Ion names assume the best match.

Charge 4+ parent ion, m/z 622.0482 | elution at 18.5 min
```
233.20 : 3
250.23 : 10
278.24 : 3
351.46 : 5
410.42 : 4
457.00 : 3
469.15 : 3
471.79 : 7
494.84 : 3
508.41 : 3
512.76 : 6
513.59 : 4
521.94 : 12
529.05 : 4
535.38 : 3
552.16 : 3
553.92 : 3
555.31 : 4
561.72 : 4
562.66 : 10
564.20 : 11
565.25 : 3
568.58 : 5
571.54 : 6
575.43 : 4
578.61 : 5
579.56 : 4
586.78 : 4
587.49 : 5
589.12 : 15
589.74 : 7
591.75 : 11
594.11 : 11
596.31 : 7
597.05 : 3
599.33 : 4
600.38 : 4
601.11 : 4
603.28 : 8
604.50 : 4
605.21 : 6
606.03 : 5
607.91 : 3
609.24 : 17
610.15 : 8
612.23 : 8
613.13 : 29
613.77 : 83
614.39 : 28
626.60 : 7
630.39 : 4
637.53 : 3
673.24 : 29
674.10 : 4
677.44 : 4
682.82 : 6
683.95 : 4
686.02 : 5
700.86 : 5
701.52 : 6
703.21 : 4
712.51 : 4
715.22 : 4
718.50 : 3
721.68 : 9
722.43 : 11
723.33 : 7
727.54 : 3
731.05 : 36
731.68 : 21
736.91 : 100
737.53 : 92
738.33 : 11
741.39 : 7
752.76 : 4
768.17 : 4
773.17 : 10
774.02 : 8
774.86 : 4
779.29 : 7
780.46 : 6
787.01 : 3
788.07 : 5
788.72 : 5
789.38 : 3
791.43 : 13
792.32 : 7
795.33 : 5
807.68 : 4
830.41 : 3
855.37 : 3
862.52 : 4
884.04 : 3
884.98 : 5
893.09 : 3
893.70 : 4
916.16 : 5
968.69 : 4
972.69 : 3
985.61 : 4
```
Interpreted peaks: 564.20 [y4] | 673.24 [y12^2] | 722.43 [y13^2] | 773.17 [y14^2] | 736.91 [y20^3] | 791.43 [y21^3] | 278.24 [b2] | 521.94 [b9^2] | 250.23 [a2] | 565.25 [y4+i]
Proposed peptides:
1. NYGSRPEHTVTSSTGPLHWAC(cam)K [99%]
Modified residues: carbamidomethylation on C21 | Chemical formula: C107H161N33O34S | Backbone bonds with an ion: 6 of 21 | Order taken from the database: G3-H8, T11-H18, W19-K22

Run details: The material is from Leishmania infantum. Promastigote NP-40 lysates (20 mg protein) immunoprecipitated with anti-myc beads, on-bead trypsin digestion, C18 StageTip desalting; EASY-nLC PicoFrit C18 65 min gradient, Orbitrap Velos DDA top20 CID; Proteome Discoverer/Sequest. Conditions of this sample: material: promastigote cells; genotype: 3xmyc-mCherry::CUL1 tagged; treatment: anti-myc pull-down, bait CUL1; extract: anti-myc immunoprecipitate, on-bead tryptic digest. Protein cleavage by trypsin. Mass spectrometer LTQ Orbitrap Velos, fragmentation CID. Fragment m/z values are accurate only to about 0.5.